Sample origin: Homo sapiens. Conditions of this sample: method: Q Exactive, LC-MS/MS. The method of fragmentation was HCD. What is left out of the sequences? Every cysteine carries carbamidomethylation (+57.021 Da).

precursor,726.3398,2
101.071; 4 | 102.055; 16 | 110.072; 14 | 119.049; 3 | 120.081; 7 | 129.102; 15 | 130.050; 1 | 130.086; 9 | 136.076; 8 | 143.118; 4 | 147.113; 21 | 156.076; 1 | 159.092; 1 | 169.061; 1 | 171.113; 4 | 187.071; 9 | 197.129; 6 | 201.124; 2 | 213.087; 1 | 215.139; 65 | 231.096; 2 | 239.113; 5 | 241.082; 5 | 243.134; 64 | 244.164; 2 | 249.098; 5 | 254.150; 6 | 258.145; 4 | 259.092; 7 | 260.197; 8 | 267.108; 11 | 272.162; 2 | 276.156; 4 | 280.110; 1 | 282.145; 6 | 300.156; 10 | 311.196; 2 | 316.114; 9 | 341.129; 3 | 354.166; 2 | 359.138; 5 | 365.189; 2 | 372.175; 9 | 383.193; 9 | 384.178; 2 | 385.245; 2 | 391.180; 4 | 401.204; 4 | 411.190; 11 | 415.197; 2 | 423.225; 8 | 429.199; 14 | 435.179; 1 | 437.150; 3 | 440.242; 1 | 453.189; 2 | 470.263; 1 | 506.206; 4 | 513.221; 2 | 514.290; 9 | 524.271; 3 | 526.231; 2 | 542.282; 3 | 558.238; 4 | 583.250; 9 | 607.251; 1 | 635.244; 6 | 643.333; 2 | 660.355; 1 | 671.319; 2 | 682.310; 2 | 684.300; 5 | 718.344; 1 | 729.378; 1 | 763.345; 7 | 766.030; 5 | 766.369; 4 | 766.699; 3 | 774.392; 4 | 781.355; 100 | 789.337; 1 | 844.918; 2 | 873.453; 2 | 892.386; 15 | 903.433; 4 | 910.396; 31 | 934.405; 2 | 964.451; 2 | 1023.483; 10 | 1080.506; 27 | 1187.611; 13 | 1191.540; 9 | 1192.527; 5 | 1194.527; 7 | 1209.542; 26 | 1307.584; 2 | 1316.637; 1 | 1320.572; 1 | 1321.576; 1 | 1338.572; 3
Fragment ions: 781.355 y6; 215.139 a2; 243.134 b2; 910.396 y7; 1080.506 y9; 1209.542 y10; 147.113 y1; 102.055 Imm-E; 892.386 y7-H2O; 129.102 y1-H2O; 429.199 b4; 411.190 b4-H2O; 300.156 int(EGL); 1023.483 y8; 1191.540 y10-H2O; 583.250 y4; 372.175 b3; 130.086 y1-NH3; 514.290 a5; 187.071 int(EG); 316.114 int(EEG); 423.225 y3; 259.092 int(EE); 763.345 y6-H2O; 120.081 Imm-F; 282.145 int(EGL-H2O); 241.082 int(EE-H2O); 1192.527 y10-NH3; 684.300 y5; 359.138 int(PTC); 506.206 int(PTCF); 276.156 y2; 391.180 y6(2+); 171.113 int(GL); 401.204 a4; 258.145 y2-H2O; 143.118 int(GL-CO); 542.282 b5; 341.129 int(PTC-H2O); 437.150 int(CFE); 524.271 b5-H2O; 671.319 b6; 643.333 a6; 231.096 int(EE-CO); 354.166 b3-H2O; 169.061 int(EG-H2O); 1321.576 y11-NH3; 1320.572 y11-H2O
Candidates: {"LEEGLEPTCFEK": "99%"}
Elemental formula: C63H98N14O23S
Calculated monoisotopic mass: 1450.6650 Da
Precursor error: +0.0 ppm
Cleavages seen: 10 of 11
Protein's organism: Homo sapiens
Measured neutral mass: 1450.665 Da
Order not shown by the fragments: L1-E2